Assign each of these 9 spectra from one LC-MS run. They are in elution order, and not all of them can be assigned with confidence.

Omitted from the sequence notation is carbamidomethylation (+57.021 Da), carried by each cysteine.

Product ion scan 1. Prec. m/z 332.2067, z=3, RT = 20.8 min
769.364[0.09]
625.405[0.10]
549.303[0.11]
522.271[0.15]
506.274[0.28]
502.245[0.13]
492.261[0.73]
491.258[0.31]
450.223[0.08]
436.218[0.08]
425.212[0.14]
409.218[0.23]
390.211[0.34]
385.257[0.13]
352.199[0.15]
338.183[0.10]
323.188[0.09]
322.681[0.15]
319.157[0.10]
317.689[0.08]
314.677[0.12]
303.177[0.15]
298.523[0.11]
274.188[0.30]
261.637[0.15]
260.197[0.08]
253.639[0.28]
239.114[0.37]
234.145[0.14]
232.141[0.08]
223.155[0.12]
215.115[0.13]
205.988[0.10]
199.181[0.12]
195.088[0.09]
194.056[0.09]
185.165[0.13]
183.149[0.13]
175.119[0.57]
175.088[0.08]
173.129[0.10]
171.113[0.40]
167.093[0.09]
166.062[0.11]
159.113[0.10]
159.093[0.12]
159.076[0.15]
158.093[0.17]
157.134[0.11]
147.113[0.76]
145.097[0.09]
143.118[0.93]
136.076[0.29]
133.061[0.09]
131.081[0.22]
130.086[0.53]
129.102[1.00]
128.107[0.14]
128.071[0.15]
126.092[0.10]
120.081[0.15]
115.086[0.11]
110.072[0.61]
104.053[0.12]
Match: unassigned
Neutral mass: 993.598 Da

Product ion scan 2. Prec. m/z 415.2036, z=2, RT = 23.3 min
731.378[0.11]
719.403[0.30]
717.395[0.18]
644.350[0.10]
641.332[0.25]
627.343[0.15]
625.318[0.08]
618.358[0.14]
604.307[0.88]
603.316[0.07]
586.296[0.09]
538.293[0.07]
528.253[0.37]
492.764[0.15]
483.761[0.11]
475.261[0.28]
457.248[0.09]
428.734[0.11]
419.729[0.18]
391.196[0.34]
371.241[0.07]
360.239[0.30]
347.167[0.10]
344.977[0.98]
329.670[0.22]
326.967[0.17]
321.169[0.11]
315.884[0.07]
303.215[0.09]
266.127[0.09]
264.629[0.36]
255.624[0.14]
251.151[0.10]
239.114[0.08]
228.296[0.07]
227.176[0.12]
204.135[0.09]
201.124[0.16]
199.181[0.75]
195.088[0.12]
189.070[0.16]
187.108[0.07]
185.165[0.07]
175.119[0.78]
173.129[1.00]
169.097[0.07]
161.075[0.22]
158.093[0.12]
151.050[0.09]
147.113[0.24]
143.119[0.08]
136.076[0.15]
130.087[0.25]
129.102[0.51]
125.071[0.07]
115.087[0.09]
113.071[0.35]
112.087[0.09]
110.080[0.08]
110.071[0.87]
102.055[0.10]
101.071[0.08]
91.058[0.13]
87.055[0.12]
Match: GMLHTDR (confidence 45%)
Neutral mass: 828.393 Da
Peak annotations:
y1 +R 175.119
y3 +TD 391.196
y4 +H 528.253
y4^2 264.629
y5 +L 641.332
y5^2 321.169
b2 +GM 189.070
y1-NH3 158.093
y4-H2O^2 255.624
a2 161.075
imm. H 110.071
imm. R-NH3 112.087

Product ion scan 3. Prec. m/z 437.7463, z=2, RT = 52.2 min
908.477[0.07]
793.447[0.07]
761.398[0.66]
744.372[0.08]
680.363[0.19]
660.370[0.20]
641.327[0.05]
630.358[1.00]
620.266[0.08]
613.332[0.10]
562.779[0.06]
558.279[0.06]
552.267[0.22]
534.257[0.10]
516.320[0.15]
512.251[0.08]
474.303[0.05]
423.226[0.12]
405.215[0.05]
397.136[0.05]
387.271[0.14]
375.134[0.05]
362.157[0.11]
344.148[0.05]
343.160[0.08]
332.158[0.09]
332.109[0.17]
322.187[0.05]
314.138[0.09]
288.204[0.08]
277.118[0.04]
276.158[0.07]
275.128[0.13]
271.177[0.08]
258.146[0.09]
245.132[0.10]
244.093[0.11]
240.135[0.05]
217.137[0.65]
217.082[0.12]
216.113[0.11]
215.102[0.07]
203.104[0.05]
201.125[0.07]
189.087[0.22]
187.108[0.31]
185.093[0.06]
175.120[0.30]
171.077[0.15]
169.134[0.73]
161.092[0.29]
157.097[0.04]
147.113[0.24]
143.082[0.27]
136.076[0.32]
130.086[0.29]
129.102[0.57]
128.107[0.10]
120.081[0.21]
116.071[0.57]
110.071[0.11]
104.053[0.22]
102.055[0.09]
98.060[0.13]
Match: IMNEVIR (confidence 99%)
Molecular formula: C37H67N11O11S
Precursor mass error: +4.4 ppm
Neutral mass: 873.478 Da
Peak annotations:
y1 +R 175.120
y2 +I 288.204
y3 +V 387.271
y4 +E 516.320
y5 +N 630.358
y6 +M 761.398
b2 +IM 245.132
y2-NH3 271.177
y5-NH3 613.332
y6-NH3 744.372
a2 217.137
internal NEV 343.160
internal MNE 375.134
imm. E 102.055
imm. M 104.053
Likely interfering peptide: STTDDLKEFEK, 3+, precursor 438.21. Ions: y1 147.113, b2 189.087, y2 276.158, y3 423.226, y4 552.267, y5 680.363, y6 793.447, y7 908.477

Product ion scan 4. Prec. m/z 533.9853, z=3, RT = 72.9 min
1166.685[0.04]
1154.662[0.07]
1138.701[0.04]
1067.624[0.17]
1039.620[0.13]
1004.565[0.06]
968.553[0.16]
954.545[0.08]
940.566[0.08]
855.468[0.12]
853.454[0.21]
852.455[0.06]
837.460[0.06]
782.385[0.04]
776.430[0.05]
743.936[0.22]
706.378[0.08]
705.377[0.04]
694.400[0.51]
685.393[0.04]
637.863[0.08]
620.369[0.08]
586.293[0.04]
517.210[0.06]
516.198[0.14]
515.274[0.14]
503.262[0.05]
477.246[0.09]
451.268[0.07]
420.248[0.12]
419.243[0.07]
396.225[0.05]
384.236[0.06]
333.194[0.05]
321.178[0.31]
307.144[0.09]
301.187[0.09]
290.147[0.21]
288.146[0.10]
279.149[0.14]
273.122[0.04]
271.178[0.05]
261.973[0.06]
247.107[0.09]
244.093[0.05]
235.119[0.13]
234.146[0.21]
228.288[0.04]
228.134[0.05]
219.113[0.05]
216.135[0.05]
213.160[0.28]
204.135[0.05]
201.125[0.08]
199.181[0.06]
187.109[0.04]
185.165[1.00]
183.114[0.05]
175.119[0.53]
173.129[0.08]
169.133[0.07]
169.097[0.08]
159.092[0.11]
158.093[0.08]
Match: IVLNRPSSISLVSSK (confidence 98%)
Molecular formula: C70H126N20O22
Precursor mass error: -0.9 ppm
Source protein: SAP domain-containing protein (101743238, A0A8R2AWH9)
Neutral mass: 1598.934 Da
Peak annotations:
y2 +SK 234.146
y3 +S 321.178
y4 +V 420.248
y6 +SL 620.369
y10 1004.565
y12^2 +NR 637.863
y13^2 +L 694.400
y14^2 +V 743.936
b2 +IV 213.160
b10 1067.624
y2-H2O 216.135
y13-H2O^2 685.393
a2 185.165
internal VS-H2O 169.097
internal SI-CO 173.129
internal SI-H2O 183.114
internal VS 187.109
internal SI 201.125
internal LN 228.134
internal LNR 384.236

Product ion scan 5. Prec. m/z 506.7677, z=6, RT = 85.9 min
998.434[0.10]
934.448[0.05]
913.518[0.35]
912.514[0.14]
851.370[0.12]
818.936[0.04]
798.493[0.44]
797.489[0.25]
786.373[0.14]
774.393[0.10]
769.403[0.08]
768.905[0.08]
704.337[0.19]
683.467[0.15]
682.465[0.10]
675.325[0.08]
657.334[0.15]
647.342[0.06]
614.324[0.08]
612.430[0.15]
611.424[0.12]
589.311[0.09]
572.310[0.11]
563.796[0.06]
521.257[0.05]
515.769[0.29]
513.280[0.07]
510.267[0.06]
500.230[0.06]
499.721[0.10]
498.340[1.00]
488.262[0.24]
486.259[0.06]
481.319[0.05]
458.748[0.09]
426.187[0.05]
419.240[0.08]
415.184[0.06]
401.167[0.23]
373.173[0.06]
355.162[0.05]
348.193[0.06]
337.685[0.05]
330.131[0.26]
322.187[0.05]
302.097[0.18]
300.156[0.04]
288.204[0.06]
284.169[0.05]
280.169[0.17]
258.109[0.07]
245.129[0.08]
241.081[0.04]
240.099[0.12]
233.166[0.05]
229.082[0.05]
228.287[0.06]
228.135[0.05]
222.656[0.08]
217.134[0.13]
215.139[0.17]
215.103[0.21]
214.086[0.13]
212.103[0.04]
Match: EQPFLQYHTHKDGVLVINIEDDRIR (confidence 90%)
Molecular formula: C135H211N39O41
Precursor mass error: +0.0 ppm
Neutral mass: 3034.563 Da
Peak annotations:
y2 +IR 288.204
y3^2 +R 222.656
y4^2 +D 280.169
y5^2 +D 337.685
y7^2 +IE 458.748
y8^2 +N 515.769
y9^2 +I 572.310
b2 +EQ 258.109
b3 +P 355.162
y5-NH3 657.334
y6-NH3 786.373
y9-NH3^2 563.796
b2-H2O 240.099
b2-NH3 241.081
Likely interfering peptide: VDDAIPILR, 2+, precursor 506.30. Ions: b2 215.103, b3 330.131, b4 401.167, y4 498.340, y5 611.424, y6 682.465, y7 797.489, y8 912.514

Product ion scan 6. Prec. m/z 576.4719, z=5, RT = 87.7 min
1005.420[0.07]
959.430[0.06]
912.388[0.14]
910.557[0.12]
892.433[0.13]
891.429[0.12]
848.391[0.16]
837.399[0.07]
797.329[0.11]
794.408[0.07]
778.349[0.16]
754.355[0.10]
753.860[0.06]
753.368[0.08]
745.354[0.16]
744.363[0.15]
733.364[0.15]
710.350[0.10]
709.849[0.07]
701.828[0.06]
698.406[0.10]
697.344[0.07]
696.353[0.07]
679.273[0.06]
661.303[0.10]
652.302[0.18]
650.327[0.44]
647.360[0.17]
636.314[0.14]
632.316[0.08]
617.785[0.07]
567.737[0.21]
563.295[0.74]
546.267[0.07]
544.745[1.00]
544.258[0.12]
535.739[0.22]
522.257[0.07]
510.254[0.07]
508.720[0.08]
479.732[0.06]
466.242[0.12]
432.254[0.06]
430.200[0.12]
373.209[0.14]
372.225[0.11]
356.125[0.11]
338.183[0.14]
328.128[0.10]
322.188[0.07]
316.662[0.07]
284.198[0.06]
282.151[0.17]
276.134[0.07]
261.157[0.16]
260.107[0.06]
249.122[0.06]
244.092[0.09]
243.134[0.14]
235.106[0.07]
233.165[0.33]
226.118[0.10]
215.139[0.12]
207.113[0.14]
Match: AIVMAHAPDHVEFSVSFQDM(+15.99)SPQYR (confidence 90%)
Molecular formula: C127H188N34O39S2
Precursor mass error: +0.6 ppm
Neutral mass: 2877.323 Da
Peak annotations:
y2 +YR 338.183
y3 +Q 466.242
y4 +P 563.295
y4^2 282.151
y5 +S 650.327
y7 +DM(+15.99) 912.388
b3 +AIV 284.198
b10^2 522.257
b12^2 +VE 636.314
b13^2 +F 709.849
b14^2 +S 753.368
y4-NH3 546.267
y5-H2O 632.316
y5-H2O^2 316.662
y6-CH4SO 733.364
y7-CH4SO 848.391
b14-H2O^2 744.363
b13^2 iso1 710.350

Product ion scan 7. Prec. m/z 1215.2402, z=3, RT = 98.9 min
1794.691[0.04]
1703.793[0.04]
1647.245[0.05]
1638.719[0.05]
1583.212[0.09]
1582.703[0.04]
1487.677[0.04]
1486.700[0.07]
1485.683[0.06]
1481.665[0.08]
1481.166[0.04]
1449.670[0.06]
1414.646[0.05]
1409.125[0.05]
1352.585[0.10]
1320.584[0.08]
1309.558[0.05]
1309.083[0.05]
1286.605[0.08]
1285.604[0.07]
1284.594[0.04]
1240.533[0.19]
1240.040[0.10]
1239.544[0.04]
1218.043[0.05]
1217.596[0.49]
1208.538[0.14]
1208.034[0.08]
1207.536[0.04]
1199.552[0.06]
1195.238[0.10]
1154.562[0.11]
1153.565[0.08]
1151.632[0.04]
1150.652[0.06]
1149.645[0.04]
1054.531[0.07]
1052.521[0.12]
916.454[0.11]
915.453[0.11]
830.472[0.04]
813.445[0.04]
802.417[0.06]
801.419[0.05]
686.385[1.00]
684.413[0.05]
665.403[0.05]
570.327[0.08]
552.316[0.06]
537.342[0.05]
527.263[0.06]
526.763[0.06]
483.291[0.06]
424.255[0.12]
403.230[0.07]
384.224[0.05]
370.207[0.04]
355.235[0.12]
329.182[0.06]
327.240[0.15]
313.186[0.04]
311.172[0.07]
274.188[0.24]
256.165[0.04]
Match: VAAIQSIFISHPTGEMMQAM(+15.99)AEMTHNDPSVEVR (confidence 40%) / VAAIQSIFISHPTGEMM(+15.99)QAMAEMTHNDPSVEVR (confidence 25%) / VAAIQSIFISHPTGEM(+15.99)MQAMAEMTHNDPSVEVR (confidence 20%)
Neutral mass: 3642.699 Da
Peak annotations (best match):
y2 +VR 274.188
y3 +E 403.230
y6 +PSV 686.385
y7 +D 801.419
y8 +N 915.453
y9 +H 1052.521
y9^2 526.763
y10 +T 1153.565
y11 +M 1284.594
y26^2 1481.166
b4 355.235
b5 +Q 483.291
b6 +S 570.327
b8 +IF 830.472
b6-H2O 552.316
b7-H2O 665.403
b8-NH3 813.445
b11-H2O 1149.645
a4 327.240
internal AAI 256.165
internal IQS-H2O 311.172
internal AIQ 313.186
internal IQS 329.182
internal AAIQ 384.224
y9^2 iso1 527.263
y8 iso1 916.454
b11-H2O iso1 1150.652
y10 iso1 1154.562
y26^2 iso1 1481.665

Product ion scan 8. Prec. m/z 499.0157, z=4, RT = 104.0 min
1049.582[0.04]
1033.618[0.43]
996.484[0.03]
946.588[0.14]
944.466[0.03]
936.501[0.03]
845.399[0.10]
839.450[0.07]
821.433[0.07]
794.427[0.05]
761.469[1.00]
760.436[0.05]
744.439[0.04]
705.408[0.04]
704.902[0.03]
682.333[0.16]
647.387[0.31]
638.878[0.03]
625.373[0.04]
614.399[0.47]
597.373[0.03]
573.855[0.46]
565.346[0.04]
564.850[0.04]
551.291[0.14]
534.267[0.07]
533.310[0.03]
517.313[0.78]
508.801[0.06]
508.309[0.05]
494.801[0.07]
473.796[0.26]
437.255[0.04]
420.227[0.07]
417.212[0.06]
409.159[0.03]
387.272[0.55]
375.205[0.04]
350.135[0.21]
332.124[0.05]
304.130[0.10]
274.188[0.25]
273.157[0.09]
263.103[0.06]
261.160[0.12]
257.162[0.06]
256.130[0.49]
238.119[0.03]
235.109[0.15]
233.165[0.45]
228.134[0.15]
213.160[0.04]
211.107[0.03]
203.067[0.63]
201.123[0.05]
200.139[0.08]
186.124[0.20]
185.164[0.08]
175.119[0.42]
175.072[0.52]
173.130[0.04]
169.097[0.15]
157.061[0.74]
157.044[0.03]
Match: IVSMHALSPIVYMNYVR (confidence 90%)
Molecular formula: C91H145N23O23S2
Precursor mass error: +0.6 ppm
Source protein: Egg-specific protein (693022, Q17219)
Neutral mass: 1992.034 Da
Peak annotations:
y1 +R 175.119
y2 +V 274.188
y3 +Y 437.255
y4 +N 551.291
y5 +M 682.333
y6 +Y 845.399
y7 +V 944.466
b2 +IV 213.160
b8 839.450
b8^2 420.227
b9 +P 936.501
b10 +I 1049.582
y2-NH3 257.162
y4-NH3 534.267
b8-H2O 821.433
a2 185.164

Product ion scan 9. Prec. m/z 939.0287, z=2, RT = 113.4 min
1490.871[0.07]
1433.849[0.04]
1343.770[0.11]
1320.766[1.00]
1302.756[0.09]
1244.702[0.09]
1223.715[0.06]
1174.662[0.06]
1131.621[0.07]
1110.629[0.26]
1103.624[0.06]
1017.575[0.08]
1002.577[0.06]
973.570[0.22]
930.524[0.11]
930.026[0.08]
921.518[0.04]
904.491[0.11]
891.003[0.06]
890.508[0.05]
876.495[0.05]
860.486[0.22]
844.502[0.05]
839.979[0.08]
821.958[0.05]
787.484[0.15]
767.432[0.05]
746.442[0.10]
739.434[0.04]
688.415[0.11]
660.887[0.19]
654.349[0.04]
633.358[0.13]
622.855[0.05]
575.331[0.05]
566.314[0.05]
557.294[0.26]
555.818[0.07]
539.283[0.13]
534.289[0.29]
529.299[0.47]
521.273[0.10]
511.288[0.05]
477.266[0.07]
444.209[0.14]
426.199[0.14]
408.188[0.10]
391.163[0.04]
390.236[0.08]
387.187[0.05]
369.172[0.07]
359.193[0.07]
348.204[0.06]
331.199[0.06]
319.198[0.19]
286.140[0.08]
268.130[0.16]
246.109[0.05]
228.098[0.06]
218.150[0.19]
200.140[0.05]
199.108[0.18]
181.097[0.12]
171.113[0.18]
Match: unknown
Neutral mass: 1876.043 Da

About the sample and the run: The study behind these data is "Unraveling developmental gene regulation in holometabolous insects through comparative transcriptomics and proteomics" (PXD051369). Derived from Bombyx mori. Experimental condition: material: whole animal; time: egg, freshly laid (white); stage: egg. The digestion used trypsin. Precursors were fragmented using HCD; instrument: Orbitrap Exploris 480.